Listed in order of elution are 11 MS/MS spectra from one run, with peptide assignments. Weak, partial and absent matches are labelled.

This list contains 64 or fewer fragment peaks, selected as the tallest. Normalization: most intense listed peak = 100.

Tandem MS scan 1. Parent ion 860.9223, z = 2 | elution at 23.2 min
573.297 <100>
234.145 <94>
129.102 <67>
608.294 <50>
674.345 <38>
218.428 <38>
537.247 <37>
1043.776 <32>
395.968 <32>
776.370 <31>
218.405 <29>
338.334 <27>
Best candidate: RTVTDTPSSPAASTDSK (0.90)
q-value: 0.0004 | Neutral mass: 1719.830 Da | Order not shown by the fragments: R1-D5, P7-S9, P10-A11, S13-D15, S16-K17
Matched peaks: 129.102 is y1-18; 234.145 is y2; 537.247 is y5; 573.297 is b5; 608.294 is y6; 674.345 is b6; 776.370 is y8

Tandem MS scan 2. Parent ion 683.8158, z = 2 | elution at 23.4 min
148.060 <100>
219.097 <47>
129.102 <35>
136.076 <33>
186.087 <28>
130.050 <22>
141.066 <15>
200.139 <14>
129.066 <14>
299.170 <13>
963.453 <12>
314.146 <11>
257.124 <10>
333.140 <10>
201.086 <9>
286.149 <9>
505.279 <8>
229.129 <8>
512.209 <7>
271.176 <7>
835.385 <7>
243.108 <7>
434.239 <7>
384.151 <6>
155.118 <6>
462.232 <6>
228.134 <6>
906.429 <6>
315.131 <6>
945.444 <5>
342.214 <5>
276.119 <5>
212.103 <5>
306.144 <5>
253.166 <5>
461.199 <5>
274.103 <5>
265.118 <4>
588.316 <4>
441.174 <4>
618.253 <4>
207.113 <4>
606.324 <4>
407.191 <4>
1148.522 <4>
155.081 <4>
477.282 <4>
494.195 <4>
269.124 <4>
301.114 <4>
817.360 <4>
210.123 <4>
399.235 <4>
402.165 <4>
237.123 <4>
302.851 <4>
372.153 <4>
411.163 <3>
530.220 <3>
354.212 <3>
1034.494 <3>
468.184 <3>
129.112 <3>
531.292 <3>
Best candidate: AKAAYTGDGAGAGGAE (0.99)
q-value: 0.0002 | Neutral mass: 1365.617 Da | Order not shown by the fragments: A1-K2, G7-A10
Matched peaks: 129.066 is int GA; 130.050 is y1-18; 136.076 is Imm-Y; 148.060 is y1; 186.087 is int GAG; 200.139 is b2; 201.086 is y2-18; 219.097 is y2; 237.123 is int YT-28; 243.108 is int GAGG; 253.166 is b3-18; 257.124 is int GAGA; 265.118 is int YT; 271.176 is b3; 274.103 is int TGD; 276.119 is y3; 301.114 is int GDGA; 306.144 is int AAY; 315.131 is y4-18; 333.140 is y4; 342.214 is b4; 407.191 is int AAYT; 434.239 is int KAAY; 461.199 is y6; 477.282 is a5; 505.279 is b5; 588.316 is b6-18; 606.324 is b6; 906.429 is b10; 945.444 is b11-18; 963.453 is b11; 1034.494 is b12

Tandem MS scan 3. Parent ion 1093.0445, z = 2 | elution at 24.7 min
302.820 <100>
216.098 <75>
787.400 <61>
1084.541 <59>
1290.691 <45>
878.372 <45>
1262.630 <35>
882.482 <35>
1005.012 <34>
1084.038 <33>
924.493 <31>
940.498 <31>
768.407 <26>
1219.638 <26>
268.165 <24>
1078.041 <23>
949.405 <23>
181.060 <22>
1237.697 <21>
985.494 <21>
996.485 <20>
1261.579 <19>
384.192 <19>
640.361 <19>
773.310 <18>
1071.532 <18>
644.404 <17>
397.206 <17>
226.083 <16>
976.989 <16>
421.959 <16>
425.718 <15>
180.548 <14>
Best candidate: SQPAVERRPSKAPSTTGEEAS (0.90)
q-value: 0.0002 | Neutral mass: 2184.074 Da | Order not shown by the fragments: S1-Q2, P3-A4, V5-E6, P9-K11, P13-E18, A20-S21
Matched peaks: 216.098 is b2; 268.165 is int PAV; 384.192 is b4; 397.206 is int PAVE; 768.407 is b7; 787.400 is y15(2+); 878.372 is y9; 924.493 is b8; 940.498 is b18(2+); 949.405 is y10; 976.989 is y19-17(2+); 985.494 is y19(2+); 996.485 is b19-17(2+); 1005.012 is b19(2+); 1084.038 is prec-18(2+); 1084.541 is prec-17(2+); 1219.638 is b11-17; 1261.579 is y13; 1290.691 is b12-17

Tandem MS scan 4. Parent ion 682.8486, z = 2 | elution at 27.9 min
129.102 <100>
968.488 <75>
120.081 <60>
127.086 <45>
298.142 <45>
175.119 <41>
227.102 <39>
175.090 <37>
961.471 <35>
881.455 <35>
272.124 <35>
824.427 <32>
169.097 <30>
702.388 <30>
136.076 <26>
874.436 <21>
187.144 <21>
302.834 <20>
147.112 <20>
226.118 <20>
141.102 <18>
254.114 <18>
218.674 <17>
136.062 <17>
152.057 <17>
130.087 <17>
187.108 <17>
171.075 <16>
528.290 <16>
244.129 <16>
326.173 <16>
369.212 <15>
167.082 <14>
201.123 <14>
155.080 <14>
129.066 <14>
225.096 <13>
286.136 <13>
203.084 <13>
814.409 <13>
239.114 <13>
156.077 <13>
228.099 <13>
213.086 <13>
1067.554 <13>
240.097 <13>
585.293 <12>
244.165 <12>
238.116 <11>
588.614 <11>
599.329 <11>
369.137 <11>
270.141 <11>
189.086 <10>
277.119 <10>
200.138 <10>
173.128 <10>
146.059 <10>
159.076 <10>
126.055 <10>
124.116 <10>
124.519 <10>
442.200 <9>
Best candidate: APEVSGPGAAPGAGAR (0.99)
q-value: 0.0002 | Neutral mass: 1363.683 Da | Order not shown by the fragments: A1-P2, P7-A9, P11-A15
Matched peaks: 141.102 is a2; 169.097 is b2; 175.119 is y1; 226.118 is int PGA; 244.129 is int VSG; 270.141 is a3; 298.142 is b3; 326.173 is int PEV; 528.290 is y6; 599.329 is y7; 824.427 is y10; 881.455 is y11; 968.488 is y12; 1067.554 is y13

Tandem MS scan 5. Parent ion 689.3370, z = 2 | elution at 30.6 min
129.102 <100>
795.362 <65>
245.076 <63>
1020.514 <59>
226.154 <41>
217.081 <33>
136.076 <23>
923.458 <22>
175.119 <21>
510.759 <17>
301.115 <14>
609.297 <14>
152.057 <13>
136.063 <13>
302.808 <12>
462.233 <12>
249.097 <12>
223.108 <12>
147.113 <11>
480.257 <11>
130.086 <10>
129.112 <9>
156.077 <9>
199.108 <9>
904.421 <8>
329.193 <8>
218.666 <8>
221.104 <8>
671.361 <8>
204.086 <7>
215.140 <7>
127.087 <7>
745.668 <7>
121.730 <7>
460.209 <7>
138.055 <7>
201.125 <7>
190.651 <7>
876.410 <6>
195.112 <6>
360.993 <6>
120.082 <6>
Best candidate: DELPKGEEAAYR (0.99)
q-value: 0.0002 | Neutral mass: 1376.659 Da | Order not shown by the fragments: D1-E2, G6-E7, A9-Y11
Matched peaks: 129.112 is Imm-R; 136.076 is Imm-Y; 175.119 is y1; 217.081 is a2; 226.154 is int PK; 245.076 is b2; 462.233 is y8(2+); 480.257 is y4; 510.759 is y9(2+); 609.297 is y5; 795.362 is y7; 923.458 is y8; 1020.514 is y9

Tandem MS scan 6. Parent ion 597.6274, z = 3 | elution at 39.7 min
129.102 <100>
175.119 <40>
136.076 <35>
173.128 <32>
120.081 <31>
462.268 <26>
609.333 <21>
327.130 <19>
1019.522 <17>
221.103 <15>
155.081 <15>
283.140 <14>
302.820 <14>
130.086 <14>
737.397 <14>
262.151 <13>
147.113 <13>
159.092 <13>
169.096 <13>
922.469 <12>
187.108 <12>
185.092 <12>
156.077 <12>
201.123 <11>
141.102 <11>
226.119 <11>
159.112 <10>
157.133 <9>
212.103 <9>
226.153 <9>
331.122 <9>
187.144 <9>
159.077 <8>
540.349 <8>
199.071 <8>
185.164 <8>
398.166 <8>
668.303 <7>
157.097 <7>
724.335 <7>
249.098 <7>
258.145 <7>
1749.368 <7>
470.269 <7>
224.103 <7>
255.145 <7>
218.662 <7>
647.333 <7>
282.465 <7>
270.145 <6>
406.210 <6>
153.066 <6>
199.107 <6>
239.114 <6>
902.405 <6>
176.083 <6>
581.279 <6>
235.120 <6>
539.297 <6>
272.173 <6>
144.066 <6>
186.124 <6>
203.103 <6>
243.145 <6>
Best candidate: VSTPDNASPGQQFTVSR (0.99)
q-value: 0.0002 | Neutral mass: 1789.860 Da | Order not shown by the fragments: V1-S2, T3-S8, G10-Q11, T14-V15
Matched peaks: 120.081 is Imm-F; 159.112 is a2; 169.096 is b2-18; 175.119 is y1; 187.108 is b2; 262.151 is y2; 270.145 is b3-18; 283.140 is int PGQ; 327.130 is int PDN; 398.166 is int PDNA; 462.268 is y4; 609.333 is y5; 737.397 is y6; 922.469 is y8; 1019.522 is y9

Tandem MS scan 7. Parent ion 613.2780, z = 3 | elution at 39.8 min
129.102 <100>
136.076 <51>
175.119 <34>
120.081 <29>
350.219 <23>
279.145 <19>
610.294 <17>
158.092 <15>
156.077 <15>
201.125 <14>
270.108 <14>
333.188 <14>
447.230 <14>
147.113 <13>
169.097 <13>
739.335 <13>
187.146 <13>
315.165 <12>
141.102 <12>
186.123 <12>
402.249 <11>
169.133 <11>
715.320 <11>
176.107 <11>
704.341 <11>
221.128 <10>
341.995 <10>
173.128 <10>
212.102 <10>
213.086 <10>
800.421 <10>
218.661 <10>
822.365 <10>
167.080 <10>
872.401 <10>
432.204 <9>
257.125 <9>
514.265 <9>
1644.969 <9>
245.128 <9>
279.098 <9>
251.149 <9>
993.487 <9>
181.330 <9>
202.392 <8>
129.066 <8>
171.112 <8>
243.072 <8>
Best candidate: VLHPGDMTTM[+15.9949]EYNASR (0.55); alternatively VLHPGDM[+15.9949]TTMEYNASR (0.35)
Localization is not certain.
Neutral mass: 1836.812 Da
Matched peaks (best match): 136.076 is Imm-Y; 158.092 is y1-17; 175.119 is y1; 270.108 is int PGD; 333.188 is y3; 350.219 is b3; 447.230 is y4; 610.294 is y5; 739.335 is y6

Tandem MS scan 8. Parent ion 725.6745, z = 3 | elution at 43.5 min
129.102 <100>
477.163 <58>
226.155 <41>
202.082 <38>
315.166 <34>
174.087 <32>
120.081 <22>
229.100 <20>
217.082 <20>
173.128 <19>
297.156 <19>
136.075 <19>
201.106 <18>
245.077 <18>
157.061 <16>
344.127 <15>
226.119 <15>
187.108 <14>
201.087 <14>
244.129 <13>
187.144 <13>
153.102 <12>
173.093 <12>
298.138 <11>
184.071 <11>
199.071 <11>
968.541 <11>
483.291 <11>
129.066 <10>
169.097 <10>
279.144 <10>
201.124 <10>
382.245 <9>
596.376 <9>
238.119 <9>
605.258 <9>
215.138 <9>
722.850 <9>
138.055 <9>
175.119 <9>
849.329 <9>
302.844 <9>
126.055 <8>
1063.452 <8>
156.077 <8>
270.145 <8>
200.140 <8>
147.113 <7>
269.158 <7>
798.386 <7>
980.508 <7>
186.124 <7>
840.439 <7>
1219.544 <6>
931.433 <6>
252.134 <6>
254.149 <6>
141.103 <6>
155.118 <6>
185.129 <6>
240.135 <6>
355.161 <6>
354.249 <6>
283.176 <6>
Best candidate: NSLAESEPKGVTLEDKPMDD (0.90)
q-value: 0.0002 | Neutral mass: 2174.002 Da | Order not shown by the fragments: N1-S2, A4-E7, P8-K9, G10-V11, T12-L13, E14-D15, P17-D20
Matched peaks: 174.087 is a2; 184.071 is b2-18; 202.082 is b2; 283.176 is int PKG; 297.156 is b3-18; 298.138 is b3-17; 315.166 is b3; 344.127 is int PMD; 382.245 is int PKGV; 477.163 is y4; 483.291 is int PKGVT; 596.376 is int PKGVTL; 605.258 is y5; 722.850 is y13(2+); 849.329 is y7; 1063.452 is y9; 1219.544 is y11

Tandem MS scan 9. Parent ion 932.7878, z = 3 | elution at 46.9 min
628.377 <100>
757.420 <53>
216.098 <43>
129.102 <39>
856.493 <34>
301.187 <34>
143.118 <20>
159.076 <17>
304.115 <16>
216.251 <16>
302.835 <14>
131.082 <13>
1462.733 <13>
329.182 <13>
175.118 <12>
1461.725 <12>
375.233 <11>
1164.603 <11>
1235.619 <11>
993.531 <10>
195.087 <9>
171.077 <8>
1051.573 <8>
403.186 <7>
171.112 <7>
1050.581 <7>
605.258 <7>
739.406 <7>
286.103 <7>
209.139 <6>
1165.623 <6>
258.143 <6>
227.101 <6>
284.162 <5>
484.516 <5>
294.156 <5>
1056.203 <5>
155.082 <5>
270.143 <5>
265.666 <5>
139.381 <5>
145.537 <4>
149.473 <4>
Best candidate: SAGISTDVKMEDTPEANGHVEPGVSLR (0.90)
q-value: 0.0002 | Neutral mass: 2795.342 Da | Order not shown by the fragments: S1-A2, S5-T13, P14-A16, P22-V24, S25-L26
Matched peaks: 131.082 is a2; 143.118 is int GI-28; 155.082 is int PG; 159.076 is b2; 171.112 is int GI; 175.118 is y1; 195.087 is int GH; 216.098 is b3; 227.101 is int PE; 258.143 is int GIS; 286.103 is int STD-18; 294.156 is int GHV; 301.187 is a4; 304.115 is int STD; 329.182 is b4; 375.233 is y3; 628.377 is y6; 739.406 is y7-18; 757.420 is y7; 856.493 is y8; 993.531 is y9; 1050.581 is y10; 1164.603 is y11; 1461.725 is y14; 1462.733 is y14 13C

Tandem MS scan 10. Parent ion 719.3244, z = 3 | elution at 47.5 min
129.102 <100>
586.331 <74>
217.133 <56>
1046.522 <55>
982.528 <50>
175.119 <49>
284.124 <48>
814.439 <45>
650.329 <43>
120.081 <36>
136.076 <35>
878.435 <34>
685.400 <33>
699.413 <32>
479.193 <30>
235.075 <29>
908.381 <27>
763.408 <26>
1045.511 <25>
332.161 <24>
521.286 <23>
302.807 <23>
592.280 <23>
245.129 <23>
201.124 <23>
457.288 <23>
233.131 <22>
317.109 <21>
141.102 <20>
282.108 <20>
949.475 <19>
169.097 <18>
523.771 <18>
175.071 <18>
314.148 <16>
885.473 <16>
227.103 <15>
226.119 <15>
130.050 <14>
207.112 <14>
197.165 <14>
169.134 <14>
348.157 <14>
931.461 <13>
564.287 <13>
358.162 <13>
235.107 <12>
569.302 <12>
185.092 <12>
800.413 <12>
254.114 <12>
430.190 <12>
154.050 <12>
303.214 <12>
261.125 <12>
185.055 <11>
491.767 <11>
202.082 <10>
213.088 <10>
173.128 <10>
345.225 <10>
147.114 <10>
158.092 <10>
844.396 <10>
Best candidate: DSPFSM[+15.9949]ISNDPADIEAM[+15.9949]KR (0.90)
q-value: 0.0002 | Neutral mass: 2154.951 Da | Order not shown by the fragments: D1-D10, A16-M17
Matched peaks: 120.081 is Imm-F; 158.092 is y1-17; 175.071 is a2; 175.119 is y1; 185.055 is b2-18; 282.108 is b3-18; 284.124 is int DPA; 303.214 is y2; 314.148 is int SPF-18; 317.109 is int SND; 332.161 is int SPF; 348.157 is int SM[+15.9949]I; 358.162 is int DIE; 430.190 is int ISND; 457.288 is y4-64; 479.193 is int PFSM[+15.9949]; 491.767 is y9-64(2+); 521.286 is y4; 523.771 is y9(2+); 586.331 is y5-64; 592.280 is int PFSM[+15.9949]I; 650.329 is y5; 699.413 is y6-64; 763.408 is y6; 814.439 is y7-64; 878.435 is y7; 885.473 is y8-64; 931.461 is y8-18; 949.475 is y8; 982.528 is y9-64; 1046.522 is y9

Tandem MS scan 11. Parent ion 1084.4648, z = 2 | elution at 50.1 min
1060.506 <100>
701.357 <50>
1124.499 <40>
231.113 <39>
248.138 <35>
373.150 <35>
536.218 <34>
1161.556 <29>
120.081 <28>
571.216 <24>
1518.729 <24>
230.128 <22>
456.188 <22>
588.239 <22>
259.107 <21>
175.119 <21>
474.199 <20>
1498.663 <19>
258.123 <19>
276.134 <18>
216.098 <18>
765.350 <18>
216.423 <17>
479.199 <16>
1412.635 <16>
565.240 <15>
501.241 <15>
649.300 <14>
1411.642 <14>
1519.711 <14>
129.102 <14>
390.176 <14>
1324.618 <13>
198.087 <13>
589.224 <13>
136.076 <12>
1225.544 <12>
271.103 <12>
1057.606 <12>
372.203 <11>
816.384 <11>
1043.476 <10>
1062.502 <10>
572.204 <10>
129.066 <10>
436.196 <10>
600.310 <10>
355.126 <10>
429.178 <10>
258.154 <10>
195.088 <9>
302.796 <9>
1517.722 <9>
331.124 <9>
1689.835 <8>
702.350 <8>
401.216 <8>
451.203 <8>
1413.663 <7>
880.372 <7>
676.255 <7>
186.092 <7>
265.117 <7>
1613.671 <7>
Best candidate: QFNTDSSYTPFDTVENM[+15.9949]R (0.99)
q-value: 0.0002 | Neutral mass: 2166.915 Da | Order not shown by the fragments: Q1-F2, T4-Y8, P10-F11, T13-V14, N16-M17
Matched peaks: 120.081 is Imm-F; 136.076 is Imm-Y; 175.119 is y1; 248.138 is a2; 258.123 is b2-18; 258.154 is y2-64; 259.107 is b2-17; 276.134 is b2; 331.124 is int NTD; 373.150 is b3-17; 390.176 is b3; 436.196 is y3; 474.199 is b4-17; 501.241 is y4-64; 565.240 is y4; 588.239 is b5-18; 589.224 is b5-17; 600.310 is y5-64; 676.255 is b6-17; 701.357 is y6-64; 765.350 is y6; 816.384 is y7-64; 880.372 is y7; 1060.506 is y9-64; 1124.499 is y9; 1161.556 is y10-64; 1225.544 is y10; 1324.618 is y11-64; 1411.642 is y12-64; 1412.635 is y12-64 13C

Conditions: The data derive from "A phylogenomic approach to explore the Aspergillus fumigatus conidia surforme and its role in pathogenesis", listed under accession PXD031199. The digestion used trypsin. Instrument: Q Exactive HF.